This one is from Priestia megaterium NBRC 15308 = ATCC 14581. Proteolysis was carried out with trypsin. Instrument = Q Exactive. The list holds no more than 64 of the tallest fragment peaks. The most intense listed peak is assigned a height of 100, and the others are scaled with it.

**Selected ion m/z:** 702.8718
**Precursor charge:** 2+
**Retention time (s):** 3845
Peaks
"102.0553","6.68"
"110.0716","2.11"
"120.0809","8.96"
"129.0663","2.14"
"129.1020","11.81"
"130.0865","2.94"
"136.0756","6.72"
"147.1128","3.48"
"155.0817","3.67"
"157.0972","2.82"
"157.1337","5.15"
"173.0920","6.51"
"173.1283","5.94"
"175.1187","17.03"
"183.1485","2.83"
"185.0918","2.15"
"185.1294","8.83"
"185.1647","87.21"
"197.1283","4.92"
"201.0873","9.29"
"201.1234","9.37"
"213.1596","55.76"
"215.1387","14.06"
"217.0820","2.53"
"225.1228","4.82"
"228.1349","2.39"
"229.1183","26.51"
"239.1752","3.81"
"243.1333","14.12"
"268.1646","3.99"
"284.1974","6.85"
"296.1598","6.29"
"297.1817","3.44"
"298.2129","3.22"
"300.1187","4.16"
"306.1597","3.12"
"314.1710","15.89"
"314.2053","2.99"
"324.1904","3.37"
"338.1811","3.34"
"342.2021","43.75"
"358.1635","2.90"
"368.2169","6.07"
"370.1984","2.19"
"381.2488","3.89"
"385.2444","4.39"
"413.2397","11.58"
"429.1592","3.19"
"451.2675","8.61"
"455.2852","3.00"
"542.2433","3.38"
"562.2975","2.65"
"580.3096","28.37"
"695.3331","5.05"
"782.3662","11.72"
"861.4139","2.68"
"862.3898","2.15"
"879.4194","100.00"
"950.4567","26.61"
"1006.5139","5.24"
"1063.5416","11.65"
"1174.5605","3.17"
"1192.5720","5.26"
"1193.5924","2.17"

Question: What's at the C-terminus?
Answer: Arginine, written R.

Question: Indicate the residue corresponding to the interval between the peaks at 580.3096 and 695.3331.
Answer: Gap 115.0235: aspartate (D), residue mass 115.0269.

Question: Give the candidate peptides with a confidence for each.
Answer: IVELAPSDELYR
Conf.: 0.99

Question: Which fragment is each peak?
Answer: imm(E) (102.0553); imm(Y) (136.0756); PS-CO internal (157.0972); LA-CO internal (157.1337); y1 (175.1187); PS internal (185.0918); LA internal (185.1294); a2 (185.1647); VE-CO internal (201.1234); b2 (213.1596); EL-CO internal (215.1387); EL-H2O internal (225.1228); VE internal (229.1183); EL internal (243.1333); ELA-H2O internal (296.1598); PSD internal (300.1187); ELA internal (314.1710); a3 (314.2053); b3-H2O (324.1904); y2 (338.1811); b3 (342.2021); DEL internal (358.1635); VELA internal (413.2397); PSDE internal (429.1592); y3 (451.2675); b4 (455.2852); PSDEL internal (542.2433); y4-H2O (562.2975); y4 (580.3096); y5 (695.3331); y6 (782.3662); y7-H2O (861.4139); y7-NH3 (862.3898); y7 (879.4194); y8 (950.4567); y9 (1063.5416); y10 (1192.5720)

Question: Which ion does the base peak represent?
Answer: m/z 879.4194, ion y7, the last 7 residues (PSDELYR), charge 1+.

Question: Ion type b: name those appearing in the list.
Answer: b2, b3 and b4.